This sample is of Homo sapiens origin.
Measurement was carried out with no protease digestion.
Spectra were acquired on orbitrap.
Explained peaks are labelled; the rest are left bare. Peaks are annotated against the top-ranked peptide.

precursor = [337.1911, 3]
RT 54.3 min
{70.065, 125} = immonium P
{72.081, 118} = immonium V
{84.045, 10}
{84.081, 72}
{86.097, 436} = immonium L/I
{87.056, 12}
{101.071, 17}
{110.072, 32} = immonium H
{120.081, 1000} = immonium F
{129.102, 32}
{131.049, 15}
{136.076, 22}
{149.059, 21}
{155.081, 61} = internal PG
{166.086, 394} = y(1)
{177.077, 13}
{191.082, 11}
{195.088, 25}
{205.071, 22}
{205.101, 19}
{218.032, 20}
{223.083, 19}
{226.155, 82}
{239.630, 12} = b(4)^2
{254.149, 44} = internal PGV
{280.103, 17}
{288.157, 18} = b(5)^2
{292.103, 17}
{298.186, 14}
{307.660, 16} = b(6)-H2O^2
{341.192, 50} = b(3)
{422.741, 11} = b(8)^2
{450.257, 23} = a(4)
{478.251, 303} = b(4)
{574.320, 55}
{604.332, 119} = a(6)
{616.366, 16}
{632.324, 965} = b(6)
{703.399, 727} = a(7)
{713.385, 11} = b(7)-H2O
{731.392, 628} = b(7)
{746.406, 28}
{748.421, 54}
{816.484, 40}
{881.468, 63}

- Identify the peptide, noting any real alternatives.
  1. SPRHPGVIF (very high, 99%)

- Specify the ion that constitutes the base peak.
  m/z 120.081 = immonium F; the immonium ion of phenylalanine.